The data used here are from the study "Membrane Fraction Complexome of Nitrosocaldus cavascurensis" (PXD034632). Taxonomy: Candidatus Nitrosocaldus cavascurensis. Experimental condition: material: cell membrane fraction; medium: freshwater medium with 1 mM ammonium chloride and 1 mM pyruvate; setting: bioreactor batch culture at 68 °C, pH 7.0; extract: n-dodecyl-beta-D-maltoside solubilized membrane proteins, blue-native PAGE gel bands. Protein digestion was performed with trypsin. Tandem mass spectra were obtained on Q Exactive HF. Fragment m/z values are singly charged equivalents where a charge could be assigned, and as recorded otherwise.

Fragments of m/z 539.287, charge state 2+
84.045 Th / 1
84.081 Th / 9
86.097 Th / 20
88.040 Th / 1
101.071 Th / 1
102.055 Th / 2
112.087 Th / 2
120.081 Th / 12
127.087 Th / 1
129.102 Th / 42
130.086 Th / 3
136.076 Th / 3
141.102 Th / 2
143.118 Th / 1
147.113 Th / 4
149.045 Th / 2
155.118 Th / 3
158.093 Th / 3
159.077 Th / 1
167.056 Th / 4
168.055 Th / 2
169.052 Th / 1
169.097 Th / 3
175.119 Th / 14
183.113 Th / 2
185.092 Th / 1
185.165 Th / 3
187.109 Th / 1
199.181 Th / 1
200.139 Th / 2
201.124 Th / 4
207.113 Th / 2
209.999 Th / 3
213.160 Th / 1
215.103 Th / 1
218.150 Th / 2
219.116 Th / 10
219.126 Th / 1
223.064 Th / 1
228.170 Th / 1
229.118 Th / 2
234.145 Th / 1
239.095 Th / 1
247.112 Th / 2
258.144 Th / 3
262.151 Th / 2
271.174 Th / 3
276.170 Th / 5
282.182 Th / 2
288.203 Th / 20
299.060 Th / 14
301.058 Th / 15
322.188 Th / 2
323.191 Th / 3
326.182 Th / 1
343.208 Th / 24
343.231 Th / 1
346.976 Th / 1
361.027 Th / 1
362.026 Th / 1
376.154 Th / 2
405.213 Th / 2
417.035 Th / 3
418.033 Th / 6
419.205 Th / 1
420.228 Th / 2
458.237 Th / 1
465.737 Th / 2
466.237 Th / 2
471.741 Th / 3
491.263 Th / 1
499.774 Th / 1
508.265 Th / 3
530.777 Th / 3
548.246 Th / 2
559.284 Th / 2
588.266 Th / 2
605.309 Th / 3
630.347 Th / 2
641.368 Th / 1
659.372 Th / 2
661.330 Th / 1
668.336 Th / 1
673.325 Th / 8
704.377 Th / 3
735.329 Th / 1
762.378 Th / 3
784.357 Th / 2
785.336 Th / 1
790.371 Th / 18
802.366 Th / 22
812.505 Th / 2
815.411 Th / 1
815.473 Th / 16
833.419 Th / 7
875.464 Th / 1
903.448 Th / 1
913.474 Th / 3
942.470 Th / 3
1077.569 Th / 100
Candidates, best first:
#1 FDREIEIR [0.99]
Formula: C47H76N14O15; Share of listed intensity explained: 44%; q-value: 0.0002; Protein's organism: Candidatus Nitrosocaldus; Observed mass: 1076.559 Da
What each peak is:
  84.05 imm E-H2O
  86.10 imm L/I
  88.04 imm D
  102.06 imm E
  112.09 imm R-NH3
  120.08 imm F
  158.09 y(1)-NH3
  175.12 y(1)
  271.17 y(2)-NH3
  288.20 y(2)
  419.21 b(3)
  530.78 p-NH3^2
  548.25 b(4)
  641.37 y(5)-H2O
  659.37 y(5)
  661.33 b(5)
  762.38 a(6)
  790.37 b(6)
  815.47 y(6)
  875.46 a(7)
  903.45 b(7)
  913.47 y(7)-NH3
  1077.57 p